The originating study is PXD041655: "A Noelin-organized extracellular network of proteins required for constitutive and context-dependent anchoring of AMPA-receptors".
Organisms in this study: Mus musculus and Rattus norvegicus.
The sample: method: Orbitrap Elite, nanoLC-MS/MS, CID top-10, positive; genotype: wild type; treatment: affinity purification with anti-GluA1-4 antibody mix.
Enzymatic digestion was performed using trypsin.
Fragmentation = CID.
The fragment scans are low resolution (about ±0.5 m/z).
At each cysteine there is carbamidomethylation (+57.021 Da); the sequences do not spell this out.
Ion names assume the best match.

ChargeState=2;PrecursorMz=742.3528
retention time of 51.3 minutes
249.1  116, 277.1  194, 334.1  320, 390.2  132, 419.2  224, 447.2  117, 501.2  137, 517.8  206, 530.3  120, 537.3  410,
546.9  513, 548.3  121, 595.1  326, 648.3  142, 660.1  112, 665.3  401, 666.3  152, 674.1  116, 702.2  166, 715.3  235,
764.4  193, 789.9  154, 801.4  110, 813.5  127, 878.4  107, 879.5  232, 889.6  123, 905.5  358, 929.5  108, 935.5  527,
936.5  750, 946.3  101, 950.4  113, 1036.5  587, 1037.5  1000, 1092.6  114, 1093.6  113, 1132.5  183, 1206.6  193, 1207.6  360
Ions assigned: a2 (249.1), b2 (277.1), b3 (334.1), y3 (390.2), a4 (419.2), b4 (447.2), b5-H2O (530.3), y4 (537.3), b5 (548.3), y5-NH3 (648.3), y5 (665.3), y5 M+1 (666.3), y6 (764.4), b8-H2O (801.4), y7 (879.5), b9-H2O (929.5), y8 (936.5), y9 (1037.5), y10-H2O (1132.5), y11 (1207.6)
Peptide candidates: {"FEGLTGN(deam)VQFNEK": 0.90, "FEGLTGNVQFNEK via the M+1 peak": 0.05}
Mods: deamidation on N7 | Monoisotopic mass: 1482.6991 Da | Precursor error: -5.4 ppm | Order taken from the database: F1-E2, N11-K13